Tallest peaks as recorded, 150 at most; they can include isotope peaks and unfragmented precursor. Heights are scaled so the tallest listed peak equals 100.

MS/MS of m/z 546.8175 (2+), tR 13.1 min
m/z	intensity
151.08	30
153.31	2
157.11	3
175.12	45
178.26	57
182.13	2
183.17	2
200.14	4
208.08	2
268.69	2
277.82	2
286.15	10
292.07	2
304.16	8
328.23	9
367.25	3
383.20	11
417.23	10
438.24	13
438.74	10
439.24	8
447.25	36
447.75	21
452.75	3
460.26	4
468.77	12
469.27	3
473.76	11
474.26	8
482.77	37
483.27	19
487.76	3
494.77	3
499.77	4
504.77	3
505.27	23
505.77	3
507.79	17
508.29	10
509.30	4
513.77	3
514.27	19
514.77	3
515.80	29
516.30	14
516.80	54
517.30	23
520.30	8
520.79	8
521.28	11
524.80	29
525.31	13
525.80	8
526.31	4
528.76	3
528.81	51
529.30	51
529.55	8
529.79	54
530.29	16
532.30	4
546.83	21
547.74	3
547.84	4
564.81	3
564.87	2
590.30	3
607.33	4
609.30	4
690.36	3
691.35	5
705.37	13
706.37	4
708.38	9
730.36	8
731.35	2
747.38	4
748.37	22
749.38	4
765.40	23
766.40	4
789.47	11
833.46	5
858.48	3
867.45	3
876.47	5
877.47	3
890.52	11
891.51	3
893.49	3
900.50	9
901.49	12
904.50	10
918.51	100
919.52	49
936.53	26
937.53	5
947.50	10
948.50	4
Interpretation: KAKGTFRER (confidence 99%)
Formula: C47H81N17O13 | Monoisotopic mass: 1091.6200 Da | Error: +0.4 ppm | Taxon: Homo sapiens | Measured neutral mass: 1091.620 Da
Fragment ions:
- 157.11: y1-H2O
- 175.12: y1
- 182.13: b2-H2O
- 200.14: b2
- 286.15: y2-H2O
- 304.16: y2
- 328.23: b3
- 367.25: b4-H2O
- 383.20: y6 2+
- 438.24: y7-H2O 2+
- 438.74: y7-NH3 2+
- 439.24: y7-NH3 2+ iso1
- 447.25: y7 2+
- 447.75: y7 2+ iso1
- 460.26: y3
- 473.76: y8-H2O 2+
- 482.77: y8 2+
- 483.27: y8 2+ iso1
- 590.30: y4-NH3
- 607.33: y4
- 690.36: y5-H2O
- 691.35: y5-NH3
- 708.38: y5
- 747.38: y6-H2O
- 748.37: y6-NH3
- 749.38: y6-NH3 iso1
- 765.40: y6
- 766.40: y6 iso1
- 789.47: b7
- 876.47: y7-NH3
- 877.47: y7-NH3 iso1
- 890.52: a8
- 893.49: y7
- 900.50: b8-H2O
- 901.49: b8-NH3
- 918.51: b8
- 919.52: b8 iso1
- 947.50: y8-NH3
- 948.50: y8-NH3 iso1

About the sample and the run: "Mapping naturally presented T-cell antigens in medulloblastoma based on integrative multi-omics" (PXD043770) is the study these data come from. Material from Homo sapiens was analysed. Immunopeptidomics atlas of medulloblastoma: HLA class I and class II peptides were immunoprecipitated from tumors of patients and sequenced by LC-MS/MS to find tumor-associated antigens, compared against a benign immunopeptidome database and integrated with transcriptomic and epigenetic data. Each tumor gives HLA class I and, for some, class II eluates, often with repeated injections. Recorded for this sample: material: brain tumor tissue; clinical group: medulloblastoma; extract: HLA class I immunoprecipitation (W6/32). Digestion: none; peptides measured without protease treatment. Fragment spectra were generated by CID and measured on Orbitrap Fusion Lumos.